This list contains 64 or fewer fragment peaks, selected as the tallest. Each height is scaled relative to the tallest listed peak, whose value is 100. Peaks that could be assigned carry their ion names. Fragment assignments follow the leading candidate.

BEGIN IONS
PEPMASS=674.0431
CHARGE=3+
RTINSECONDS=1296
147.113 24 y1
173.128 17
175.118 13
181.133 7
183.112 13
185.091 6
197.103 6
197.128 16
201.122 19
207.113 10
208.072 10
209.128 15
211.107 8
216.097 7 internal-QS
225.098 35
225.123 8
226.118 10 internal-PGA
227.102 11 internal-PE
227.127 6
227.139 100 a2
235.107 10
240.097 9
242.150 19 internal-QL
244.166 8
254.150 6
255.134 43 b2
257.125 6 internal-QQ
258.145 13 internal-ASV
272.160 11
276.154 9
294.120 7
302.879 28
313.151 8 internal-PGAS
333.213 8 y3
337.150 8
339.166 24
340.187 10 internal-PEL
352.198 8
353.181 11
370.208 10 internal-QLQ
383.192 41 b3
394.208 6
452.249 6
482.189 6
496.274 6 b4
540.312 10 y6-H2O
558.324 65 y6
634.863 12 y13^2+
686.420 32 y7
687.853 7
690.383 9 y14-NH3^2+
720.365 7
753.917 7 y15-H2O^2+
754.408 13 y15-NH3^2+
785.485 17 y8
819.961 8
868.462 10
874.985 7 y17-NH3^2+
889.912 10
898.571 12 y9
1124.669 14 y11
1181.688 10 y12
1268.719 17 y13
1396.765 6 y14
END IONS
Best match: [Delta:H(2)C(2)]-EVQLQQSGPELVKPGASVK (confidence 90%)
Monoisotopic mass: 2019.1001 Da | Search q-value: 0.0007

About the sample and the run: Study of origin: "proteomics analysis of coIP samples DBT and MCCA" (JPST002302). The sample was sourced from Mus musculus. Recorded for this sample: genotype: wild type; treatment: IgG control pull-down. Protease used: trypsin. Recorded with HCD fragmentation (instrument: Q Exactive).